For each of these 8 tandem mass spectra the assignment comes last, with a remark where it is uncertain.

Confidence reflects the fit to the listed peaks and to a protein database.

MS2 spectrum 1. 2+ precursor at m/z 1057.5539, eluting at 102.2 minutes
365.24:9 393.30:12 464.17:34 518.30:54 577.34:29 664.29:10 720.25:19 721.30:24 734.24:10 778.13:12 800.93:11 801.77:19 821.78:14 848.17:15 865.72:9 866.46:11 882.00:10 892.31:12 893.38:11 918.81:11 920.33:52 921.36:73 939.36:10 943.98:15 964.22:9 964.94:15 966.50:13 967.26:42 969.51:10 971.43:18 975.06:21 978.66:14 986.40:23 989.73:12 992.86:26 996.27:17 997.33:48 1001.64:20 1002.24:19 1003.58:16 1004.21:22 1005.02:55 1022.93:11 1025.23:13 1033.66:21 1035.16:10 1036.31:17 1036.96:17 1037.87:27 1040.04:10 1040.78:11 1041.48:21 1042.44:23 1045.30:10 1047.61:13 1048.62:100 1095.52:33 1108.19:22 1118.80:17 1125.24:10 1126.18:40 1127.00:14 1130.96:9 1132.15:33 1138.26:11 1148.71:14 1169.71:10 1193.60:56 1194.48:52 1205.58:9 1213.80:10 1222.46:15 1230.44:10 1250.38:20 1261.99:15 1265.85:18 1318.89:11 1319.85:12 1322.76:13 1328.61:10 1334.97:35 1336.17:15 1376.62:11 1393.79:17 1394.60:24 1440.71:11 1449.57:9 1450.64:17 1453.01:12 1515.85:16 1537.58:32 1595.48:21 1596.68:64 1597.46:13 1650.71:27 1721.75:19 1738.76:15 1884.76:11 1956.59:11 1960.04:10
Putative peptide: (tmt)-YALSGGNWDSISDAAK(tmt) as its M+1 isotope
Reliability: 0.55
Alternatives: (tmt)-YALSGGN(deam)WDSISDAAK(tmt), 0.40
Fragment annotation under the best match: 365.24 = a1, 393.30 = b1, 464.17 = b2, 518.30 = y3, 577.34 = b3, 664.29 = b4, 720.25 = y5, 721.30 = b5, 892.31 = b7, 920.33 = y7, 1193.60 = b9, 1194.48 = b9 13C, 1376.62 = b11-NH3, 1449.57 = y12

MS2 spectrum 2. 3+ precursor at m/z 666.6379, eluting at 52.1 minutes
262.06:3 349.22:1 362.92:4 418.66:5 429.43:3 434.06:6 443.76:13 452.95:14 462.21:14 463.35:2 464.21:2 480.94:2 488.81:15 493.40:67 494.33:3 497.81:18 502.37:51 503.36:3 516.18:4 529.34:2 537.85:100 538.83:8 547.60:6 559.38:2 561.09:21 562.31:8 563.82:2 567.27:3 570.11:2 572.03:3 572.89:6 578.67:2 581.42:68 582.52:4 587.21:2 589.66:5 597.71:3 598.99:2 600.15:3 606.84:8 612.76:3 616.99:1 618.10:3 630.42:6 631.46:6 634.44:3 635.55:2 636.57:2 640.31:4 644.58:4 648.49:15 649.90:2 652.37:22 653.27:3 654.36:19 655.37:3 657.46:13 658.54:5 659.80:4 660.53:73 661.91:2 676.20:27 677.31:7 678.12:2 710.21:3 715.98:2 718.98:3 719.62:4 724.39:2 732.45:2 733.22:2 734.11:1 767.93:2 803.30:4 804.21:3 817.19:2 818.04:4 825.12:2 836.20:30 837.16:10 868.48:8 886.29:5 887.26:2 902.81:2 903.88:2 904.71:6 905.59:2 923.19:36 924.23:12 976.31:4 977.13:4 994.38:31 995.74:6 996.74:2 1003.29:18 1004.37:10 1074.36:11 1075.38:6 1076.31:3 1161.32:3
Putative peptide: (tmt)-TVDEETVASC(cam)DPDSSR as its M+1 isotope
Reliability: 0.99
Fragment annotation: 262.06 = y2, 462.21 = y8²⁺, 497.81 = y9²⁺, 502.37 = b7²⁺, 537.85 = b8²⁺, 561.09 = y5, 581.42 = b9²⁺, 597.71 = y11²⁺, 652.37 = b10-H2O²⁺, 660.53 = prec-H2O³⁺, 676.20 = y6, 677.31 = y6 13C, 803.30 = b5, 836.20 = y7, 837.16 = y7 13C, 886.29 = b6-H2O, 887.26 = b6-H2O 13C, 923.19 = y8, 924.23 = y8 13C, 994.38 = y9, 1003.29 = b7, 1004.37 = b7 13C, 1074.36 = b8, 1075.38 = b8 13C

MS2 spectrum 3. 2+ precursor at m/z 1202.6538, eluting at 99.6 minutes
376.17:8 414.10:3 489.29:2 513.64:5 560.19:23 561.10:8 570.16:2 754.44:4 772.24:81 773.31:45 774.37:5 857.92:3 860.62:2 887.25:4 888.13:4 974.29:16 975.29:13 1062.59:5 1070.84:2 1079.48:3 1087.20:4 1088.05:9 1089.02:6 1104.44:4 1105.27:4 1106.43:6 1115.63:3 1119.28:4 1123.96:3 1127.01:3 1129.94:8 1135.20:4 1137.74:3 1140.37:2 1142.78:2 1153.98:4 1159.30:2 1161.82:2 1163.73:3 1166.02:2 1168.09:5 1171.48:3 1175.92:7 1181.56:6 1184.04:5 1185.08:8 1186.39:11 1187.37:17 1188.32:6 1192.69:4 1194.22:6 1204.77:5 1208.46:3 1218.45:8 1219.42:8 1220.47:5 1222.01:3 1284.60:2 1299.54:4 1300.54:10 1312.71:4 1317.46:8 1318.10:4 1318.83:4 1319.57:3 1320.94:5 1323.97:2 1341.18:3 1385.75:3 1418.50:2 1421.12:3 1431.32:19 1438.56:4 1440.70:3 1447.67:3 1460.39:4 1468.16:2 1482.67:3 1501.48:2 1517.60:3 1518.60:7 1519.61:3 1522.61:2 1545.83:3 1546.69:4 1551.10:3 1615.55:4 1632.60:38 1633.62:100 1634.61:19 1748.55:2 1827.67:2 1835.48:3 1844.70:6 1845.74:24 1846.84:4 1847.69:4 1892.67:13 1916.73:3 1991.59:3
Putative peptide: (tmt)-IAVGSDSDLVIW(diox)DPDALK(tmt)
Reliability: 0.90
Fragment annotation: 376.17 = y1, 414.10 = b2, 489.29 = y2, 560.19 = y3, 561.10 = y3 13C, 570.16 = b4, 772.24 = y5 or b6, 887.25 = y6, 974.29 = b8, 1186.39 = b10, 1218.45 = y8, 1300.54 = y9-NH3, 1317.46 = y9, 1517.60 = b12, 1632.60 = y12 or b13, 1844.70 = b15

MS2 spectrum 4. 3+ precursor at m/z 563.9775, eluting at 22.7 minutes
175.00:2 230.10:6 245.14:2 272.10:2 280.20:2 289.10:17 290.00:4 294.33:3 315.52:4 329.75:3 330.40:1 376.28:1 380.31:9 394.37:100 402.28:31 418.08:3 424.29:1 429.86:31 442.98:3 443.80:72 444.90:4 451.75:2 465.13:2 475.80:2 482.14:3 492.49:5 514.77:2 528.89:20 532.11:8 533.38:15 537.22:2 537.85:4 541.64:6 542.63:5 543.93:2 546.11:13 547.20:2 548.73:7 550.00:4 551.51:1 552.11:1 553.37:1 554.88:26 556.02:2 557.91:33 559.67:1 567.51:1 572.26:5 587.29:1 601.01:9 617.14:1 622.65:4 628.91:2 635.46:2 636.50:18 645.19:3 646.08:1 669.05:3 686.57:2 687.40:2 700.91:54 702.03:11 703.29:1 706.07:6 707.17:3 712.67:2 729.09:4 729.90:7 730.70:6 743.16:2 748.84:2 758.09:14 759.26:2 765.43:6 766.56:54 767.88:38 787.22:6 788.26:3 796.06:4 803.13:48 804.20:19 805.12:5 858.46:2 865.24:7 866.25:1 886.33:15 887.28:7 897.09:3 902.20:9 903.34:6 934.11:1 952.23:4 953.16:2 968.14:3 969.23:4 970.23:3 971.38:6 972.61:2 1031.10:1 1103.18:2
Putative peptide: (tmt)-K(tmt)AEVPC(cam)GAEGGR as its M+1 isotope
Reliability: 0.99
Fragment annotation: 175.00 = y1, 289.10 = y3, 394.37 = b3²⁺, 402.28 = y8²⁺, 418.08 = y4, 443.80 = b4²⁺, 546.11 = y6, 547.20 = y6 13C, 572.26 = b6²⁺, 601.01 = b7²⁺, 636.50 = b8²⁺, 700.91 = b9²⁺, 706.07 = y7, 707.17 = y7 13C, 758.09 = b11²⁺, 803.13 = y8, 804.20 = y8 13C, 886.33 = b4, 887.28 = b4 13C, 902.20 = y9, 903.34 = y9 13C

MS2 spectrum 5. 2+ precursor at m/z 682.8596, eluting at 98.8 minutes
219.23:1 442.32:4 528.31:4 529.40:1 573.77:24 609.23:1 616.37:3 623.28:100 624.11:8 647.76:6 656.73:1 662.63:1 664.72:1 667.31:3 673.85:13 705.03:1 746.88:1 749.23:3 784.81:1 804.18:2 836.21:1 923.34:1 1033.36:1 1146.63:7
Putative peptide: (tmt)-LVSSPC(cam)C(cam)IVT
Reliability: 0.90
Fragment annotation: 442.32 = b2, 616.37 = b4, 673.85 = prec-H2O²⁺, 749.23 = y6, 1146.63 = b8

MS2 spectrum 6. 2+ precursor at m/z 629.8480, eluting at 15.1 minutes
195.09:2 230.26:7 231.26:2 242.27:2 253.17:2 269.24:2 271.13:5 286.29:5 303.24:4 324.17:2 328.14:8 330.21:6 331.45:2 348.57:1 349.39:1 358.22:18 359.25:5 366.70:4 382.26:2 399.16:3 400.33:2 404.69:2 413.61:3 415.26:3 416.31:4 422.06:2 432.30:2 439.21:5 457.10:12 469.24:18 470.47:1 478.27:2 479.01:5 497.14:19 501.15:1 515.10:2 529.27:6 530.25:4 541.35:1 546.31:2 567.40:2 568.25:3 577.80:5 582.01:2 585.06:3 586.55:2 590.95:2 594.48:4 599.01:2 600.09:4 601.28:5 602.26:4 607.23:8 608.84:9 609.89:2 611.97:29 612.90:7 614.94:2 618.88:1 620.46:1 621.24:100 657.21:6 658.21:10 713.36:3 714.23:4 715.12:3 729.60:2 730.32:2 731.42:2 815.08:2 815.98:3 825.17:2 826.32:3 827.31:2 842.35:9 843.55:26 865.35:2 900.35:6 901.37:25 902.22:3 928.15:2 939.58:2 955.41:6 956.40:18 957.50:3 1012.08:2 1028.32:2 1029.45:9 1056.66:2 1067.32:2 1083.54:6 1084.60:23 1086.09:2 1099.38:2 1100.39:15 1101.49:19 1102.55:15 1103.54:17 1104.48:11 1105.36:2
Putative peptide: (tmt)-QGNQGQLQR as its M+1 isotope
Reliability: 0.90
Fragment annotation: 303.24 = y2, 330.21 = a1, 358.22 = b1, 359.25 = b1 13C, 415.26 = b2, 416.31 = y3, 529.27 = b3, 601.28 = y5, 621.24 = prec-NH3²⁺, 657.21 = b4, 714.23 = b5, 842.35 = b6, 843.55 = y7, 900.35 = y8, 955.41 = b7, 1083.54 = b8

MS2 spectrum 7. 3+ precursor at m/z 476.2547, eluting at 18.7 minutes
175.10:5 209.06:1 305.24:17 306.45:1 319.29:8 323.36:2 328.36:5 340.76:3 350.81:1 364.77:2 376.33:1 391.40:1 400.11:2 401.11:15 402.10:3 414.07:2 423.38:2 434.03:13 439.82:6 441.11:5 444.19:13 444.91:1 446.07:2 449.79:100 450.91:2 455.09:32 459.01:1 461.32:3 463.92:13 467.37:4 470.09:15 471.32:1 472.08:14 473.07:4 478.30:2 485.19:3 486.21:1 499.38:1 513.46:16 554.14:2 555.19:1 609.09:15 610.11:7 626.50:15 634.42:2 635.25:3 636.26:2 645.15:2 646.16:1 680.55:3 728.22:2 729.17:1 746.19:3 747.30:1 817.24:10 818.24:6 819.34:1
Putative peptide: (tmt)-ALAC(cam)TAHAPER as its M+1 isotope
Reliability: 0.99
Fragment annotation: 175.10 = y1, 305.24 = y5²⁺, 340.76 = y6²⁺, 400.11 = b6-H2O²⁺, 401.11 = y3, 402.10 = y3 13C, 414.07 = b2, 455.09 = y4-NH3, 470.09 = prec-H2O³⁺, 472.08 = y4, 473.07 = y4 13C, 485.19 = b3, 513.46 = b8²⁺, 609.09 = y5, 610.11 = y5 13C, 626.50 = b10²⁺, 746.19 = b5, 747.30 = b5 13C, 817.24 = b6, 818.24 = b6 13C

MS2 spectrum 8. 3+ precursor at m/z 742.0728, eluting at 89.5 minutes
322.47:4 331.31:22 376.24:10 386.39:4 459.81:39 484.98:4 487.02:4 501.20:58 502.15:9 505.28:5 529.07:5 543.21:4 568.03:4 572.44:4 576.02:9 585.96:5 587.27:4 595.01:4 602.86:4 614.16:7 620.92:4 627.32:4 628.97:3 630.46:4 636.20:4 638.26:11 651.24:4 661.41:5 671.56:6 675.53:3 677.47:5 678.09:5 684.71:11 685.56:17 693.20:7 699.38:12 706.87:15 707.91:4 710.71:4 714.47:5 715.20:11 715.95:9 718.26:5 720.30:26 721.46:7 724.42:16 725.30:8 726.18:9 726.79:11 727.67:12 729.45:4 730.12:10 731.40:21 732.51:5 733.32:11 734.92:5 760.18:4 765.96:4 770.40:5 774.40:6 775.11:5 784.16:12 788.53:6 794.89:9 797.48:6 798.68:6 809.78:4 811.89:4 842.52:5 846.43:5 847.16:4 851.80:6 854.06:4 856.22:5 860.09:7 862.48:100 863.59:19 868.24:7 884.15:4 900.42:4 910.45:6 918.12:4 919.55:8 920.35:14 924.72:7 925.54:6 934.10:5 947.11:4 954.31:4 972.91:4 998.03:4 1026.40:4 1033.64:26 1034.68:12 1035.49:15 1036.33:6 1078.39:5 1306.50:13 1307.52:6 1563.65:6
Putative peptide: (tmt)-GVN(deam)AIVYMIDAADREK(tmt)
Reliability: 0.98
Fragment annotation: 331.31 = y3²⁺, 376.24 = y1, 386.39 = b2, 459.81 = y6²⁺, 501.20 = b3, 502.15 = b3 13C, 505.28 = y2, 572.44 = b4, 661.41 = y3, 685.56 = b5, 770.40 = y11²⁺, 862.48 = y13²⁺, 900.42 = y6-H2O, 920.35 = y14²⁺, 1033.64 = y7, 1034.68 = y7 13C, 1078.39 = b8, 1306.50 = b10, 1307.52 = b10 13C, 1563.65 = b13

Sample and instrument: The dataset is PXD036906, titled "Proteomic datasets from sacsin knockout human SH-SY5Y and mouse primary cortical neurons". The sample was prepared from Mus musculus. Proteins were cut into peptides with trypsin. The fragments were produced by CID. Low-resolution MS/MS; allow 0.5 m/z on fragment masses.